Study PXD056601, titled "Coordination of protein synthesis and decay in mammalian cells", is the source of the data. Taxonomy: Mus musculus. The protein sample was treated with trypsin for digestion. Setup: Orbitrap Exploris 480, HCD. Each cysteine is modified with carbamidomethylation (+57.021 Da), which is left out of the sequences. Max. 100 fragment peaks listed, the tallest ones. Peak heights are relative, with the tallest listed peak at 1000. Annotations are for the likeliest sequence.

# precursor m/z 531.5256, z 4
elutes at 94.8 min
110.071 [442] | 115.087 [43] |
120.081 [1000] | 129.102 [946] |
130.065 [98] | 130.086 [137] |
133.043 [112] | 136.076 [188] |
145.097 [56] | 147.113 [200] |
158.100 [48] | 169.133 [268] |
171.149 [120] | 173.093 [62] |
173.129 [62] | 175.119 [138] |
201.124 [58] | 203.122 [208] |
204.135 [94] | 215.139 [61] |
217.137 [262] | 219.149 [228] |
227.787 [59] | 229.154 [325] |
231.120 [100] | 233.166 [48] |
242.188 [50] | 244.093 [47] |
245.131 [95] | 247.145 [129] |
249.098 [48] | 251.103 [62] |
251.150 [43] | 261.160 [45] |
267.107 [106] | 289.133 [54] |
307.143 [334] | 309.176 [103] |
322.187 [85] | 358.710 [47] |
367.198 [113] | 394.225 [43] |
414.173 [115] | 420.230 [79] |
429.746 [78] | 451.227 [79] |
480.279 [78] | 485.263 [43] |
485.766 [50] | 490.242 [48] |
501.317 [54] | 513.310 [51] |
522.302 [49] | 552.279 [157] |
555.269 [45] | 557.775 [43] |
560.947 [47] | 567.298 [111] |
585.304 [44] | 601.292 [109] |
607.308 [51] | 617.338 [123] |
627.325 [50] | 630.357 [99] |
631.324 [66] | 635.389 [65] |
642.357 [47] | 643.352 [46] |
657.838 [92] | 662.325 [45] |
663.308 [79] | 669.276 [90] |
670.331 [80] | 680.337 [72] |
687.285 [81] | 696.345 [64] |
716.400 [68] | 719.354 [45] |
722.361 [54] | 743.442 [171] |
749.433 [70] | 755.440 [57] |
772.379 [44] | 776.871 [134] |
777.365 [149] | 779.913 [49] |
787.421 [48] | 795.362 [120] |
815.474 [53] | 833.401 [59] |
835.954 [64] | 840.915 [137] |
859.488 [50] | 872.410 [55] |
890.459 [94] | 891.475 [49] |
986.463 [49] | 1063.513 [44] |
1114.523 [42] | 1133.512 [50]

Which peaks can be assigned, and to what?
147.113 y1 +K, 307.143 y2 +C, 420.230 y3 +I, 567.298 y4 +F, 696.345 y5 +E, 719.354 y11++, 776.871 y12++ +D, 840.915 y13++ +K, 560.947 y13+++, 890.459 y14++ +V, 245.131 b2 +IM, 657.838 b11++, 129.102 y1-H2O, 130.086 y1-NH3, 289.133 y2-H2O, 217.137 a2, 120.081 F immonium, 133.043 C(cam) immonium

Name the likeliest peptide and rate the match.
IMVVKDVEREDIEFICK
Est. probability: 0.99
Probably mixed in: EHFWSIDQTEFR [z=3] - 175.119 y1, 267.107 b2, 322.187 y2, 451.227 y3, 552.279 y4, 680.337 y5, 687.285 b5, 795.362 y6